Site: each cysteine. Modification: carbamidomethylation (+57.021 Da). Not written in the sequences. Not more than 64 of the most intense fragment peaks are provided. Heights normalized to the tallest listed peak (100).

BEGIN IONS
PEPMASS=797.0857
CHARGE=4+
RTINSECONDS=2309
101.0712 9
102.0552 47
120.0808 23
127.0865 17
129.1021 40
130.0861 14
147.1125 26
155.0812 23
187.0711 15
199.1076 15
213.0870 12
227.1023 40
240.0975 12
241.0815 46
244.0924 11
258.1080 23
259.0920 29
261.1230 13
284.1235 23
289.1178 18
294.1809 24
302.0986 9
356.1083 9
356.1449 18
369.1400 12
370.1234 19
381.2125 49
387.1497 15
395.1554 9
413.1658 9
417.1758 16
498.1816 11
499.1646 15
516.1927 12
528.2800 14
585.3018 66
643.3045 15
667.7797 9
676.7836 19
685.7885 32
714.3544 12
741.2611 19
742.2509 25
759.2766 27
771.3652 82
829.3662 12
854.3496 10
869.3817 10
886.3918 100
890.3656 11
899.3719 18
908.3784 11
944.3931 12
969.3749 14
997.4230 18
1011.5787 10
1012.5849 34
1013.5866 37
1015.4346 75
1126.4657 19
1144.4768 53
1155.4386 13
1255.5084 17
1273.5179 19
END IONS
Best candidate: QEEEQDLDGEKGPSSEGPEEEDGEGFSFK 99%
PTMs: none
Elemental formula: C132H193N33O59
Precursor mass error: +0.6 ppm
Bonds covered: 15 of 28
Protein: Matrix-remodeling-associated protein 7 (MXRA7, P84157)
Protein positions: 114-142
Species: Homo sapiens
Precursor neutral mass: 3184.314 Da
Stretches of unproven order: Q1-E2, Q5-D6, L7-G17, G23-E24
Peak assignments: 101.07 [a1]; 102.06 [imm E]; 120.08 [imm F]; 127.09 [int(GP-CO)]; 129.10 [y1-H2O]; 130.09 [y1-NH3]; 147.11 [y1]; 155.08 [int(GP)]; 187.07 [int(GE)]; 199.11 [int(PE-CO)]; 227.10 [int(PE)]; 240.10 [b2-H2O]; 241.08 [b2-NH3]; 244.09 [int(QD)]; 258.11 [b2]; 259.09 [int(EE)]; 284.12 [int(EGP)]; 294.18 [y2]; 302.10 [int(DGE)]; 356.14 [int(PEE)]; 369.14 [b3-H2O]; 370.12 [b3-NH3]; 381.21 [y3]; 387.15 [b3]; 413.17 [int(EGPE)]; 498.18 [b4-H2O]; 499.16 [b4-NH3]; 516.19 [b4]; 528.28 [y4]; 585.30 [y5]; 676.78 [y12-H2O++]; 685.79 [y12++]; 741.26 [b6-H2O]; 742.25 [b6-NH3]; 759.28 [b6]; 771.37 [y7]; 854.35 [b7-H2O]; 886.39 [y8]; 899.37 [b17-H2O++]; 908.38 [b17++]; 969.37 [b8-H2O]; 997.42 [y9-H2O]; 1015.43 [y9]; 1126.47 [y10-H2O]; 1144.48 [y10]; 1155.44 [b10-H2O]; 1255.51 [y11-H2O]; 1273.52 [y11]

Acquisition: Sample species: Homo sapiens. Recorded for this sample: material: right atrium biopsy; clinical group: mitral valve regurgitation; fraction: 4. Digestion protease: trypsin. MS2 spectra: HCD, acquired on Q Exactive.